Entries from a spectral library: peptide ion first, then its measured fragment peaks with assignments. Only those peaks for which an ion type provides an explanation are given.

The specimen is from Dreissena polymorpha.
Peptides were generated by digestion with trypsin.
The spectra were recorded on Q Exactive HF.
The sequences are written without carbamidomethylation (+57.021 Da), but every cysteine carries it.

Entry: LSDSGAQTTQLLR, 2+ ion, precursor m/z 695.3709
• 101.07:39 immonium Q
• 173.13:60 a2
• 175.12:79 y1
• 183.11:15 b2-18
• 201.12:58 b2
• 216.10:14 int(SGA)
• 242.08:12 int(DSG-18)
• 260.09:13 int(DSG)
• 288.20:32 y2
• 298.14:12 b3-18
• 316.15:13 b3
• 401.29:32 y3
• 529.34:31 y4
• 630.39:56 y5
• 731.44:97 y6
• 859.50:100 y7
• 930.54:62 y8
• 987.56:91 y9
• 1074.59:61 y10
• 1189.61:64 y11
• 1276.65:49 y12
ID confidence: confident, 99%

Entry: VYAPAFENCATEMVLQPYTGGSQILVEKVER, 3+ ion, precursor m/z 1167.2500
• 240.13:4 int(APA)
• 242.15:6 int(LQ)
• 261.12:5 int(PY)
• 263.14:36 b2
• 304.16:5 y2
• 316.17:9 b3-18
• 334.18:11 b3
• 362.17:5 int(PYT)
• 403.23:6 y3
• 531.32:12 y4
• 660.37:13 y5
• 708.41:7 y13(2+)
• 759.44:11 y6
• 829.45:5 y15-18(2+)
• 838.45:36 y15(2+)
• 872.52:19 y7
• 893.48:7 y16-18(2+)
• 893.97:10 y16-17(2+)
• 985.61:9 y8
• 1113.66:5 y9
• 1200.69:5 y10
• 1257.73:9 y11
• 1314.74:28 y12
• 1415.79:21 y13
• 1578.85:8 y14
• 1579.84:9 y14 iso1
• 1657.89:4 y15-18
• 1658.86:7 y15-17
• 1675.90:100 y15
• 1786.92:9 y16-17
• 1803.97:12 y16
• 1917.06:11 y17
ID confidence: confident, 99%

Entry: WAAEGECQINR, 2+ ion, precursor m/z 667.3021
• 102.06:7 immonium E
• 115.09:5 int(AA-28)
• 133.04:4 immonium C(cam)
• 143.08:6 int(AA)
• 159.09:96 immonium W
• 173.09:11 int(AE-28)
• 175.12:23 y1
• 187.07:4 int(EG)
• 201.09:12 int(AE)
• 230.13:59 a2
• 258.12:63 b2
• 272.13:5 y2-17
• 289.10:7 int(CQ)
• 289.16:18 y2
• 329.16:23 b3
• 402.18:4 int(CQI)
• 402.24:16 y3
• 513.28:5 y4-17
• 530.31:10 y4
• 673.31:6 y5-17
• 690.34:34 y5
• 819.38:15 y6
• 859.37:7 y7-17
• 876.40:93 y7
• 987.42:12 y8-18
• 1005.44:44 y8
• 1058.46:2 y9-18
• 1059.45:5 y9-17
• 1076.48:100 y9
• 1130.49:5 y10-17
• 1147.51:49 y10
ID confidence: confident, 99%

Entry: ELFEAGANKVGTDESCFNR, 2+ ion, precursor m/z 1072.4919
• 175.12:15 y1
• 225.12:9 b2-18
• 243.13:15 b2
• 289.16:9 y2
• 372.19:10 b3-18
• 683.29:10 y5
• 812.33:18 y6
• 877.89:12 y16(2+)
• 1063.48:14 p-18(2+)
• 1063.99:13 p-17(2+)
• 1085.43:100 y9
• 1184.49:53 y10
• 1312.60:13 y11
• 1426.64:11 y12
• 1497.66:11 y13
• 1554.69:34 y14
• 1625.72:16 y15
ID confidence: confident, 99%